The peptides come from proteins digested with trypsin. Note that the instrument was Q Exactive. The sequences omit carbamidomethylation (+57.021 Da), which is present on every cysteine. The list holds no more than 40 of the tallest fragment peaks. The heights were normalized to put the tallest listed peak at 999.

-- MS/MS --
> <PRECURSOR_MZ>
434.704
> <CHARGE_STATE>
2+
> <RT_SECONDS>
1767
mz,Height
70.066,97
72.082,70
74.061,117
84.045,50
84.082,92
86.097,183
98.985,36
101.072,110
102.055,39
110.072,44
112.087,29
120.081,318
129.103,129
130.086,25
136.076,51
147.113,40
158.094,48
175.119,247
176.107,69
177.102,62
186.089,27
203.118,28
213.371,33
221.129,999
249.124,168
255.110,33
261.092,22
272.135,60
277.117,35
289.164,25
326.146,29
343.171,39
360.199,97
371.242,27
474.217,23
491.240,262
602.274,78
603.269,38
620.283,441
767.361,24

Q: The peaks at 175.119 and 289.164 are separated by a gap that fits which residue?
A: Gap 114.045: asparagine (N), residue mass 114.043.

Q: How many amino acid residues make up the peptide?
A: Residues: 7.

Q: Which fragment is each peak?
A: 175.119 -> y1; 289.164 -> y2; 360.199 -> y3; 491.240 -> y4; 620.283 -> y5; 249.124 -> b2; 158.094 -> y1-NH3; 272.135 -> y2-NH3; 343.171 -> y3-NH3; 474.217 -> y4-NH3; 602.274 -> y5-H2O; 74.061 -> a1; 221.129 -> a2; 186.089 -> internal AN; 261.092 -> internal EM; 277.117 -> internal FE; 84.045 -> immonium E-H2O; 102.055 -> immonium E; 112.087 -> immonium R-NH3; 120.081 -> immonium F

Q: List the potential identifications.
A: TFEMANR (99%)

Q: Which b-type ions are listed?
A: b2.

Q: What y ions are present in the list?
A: y1, y2, y3, y4 and y5.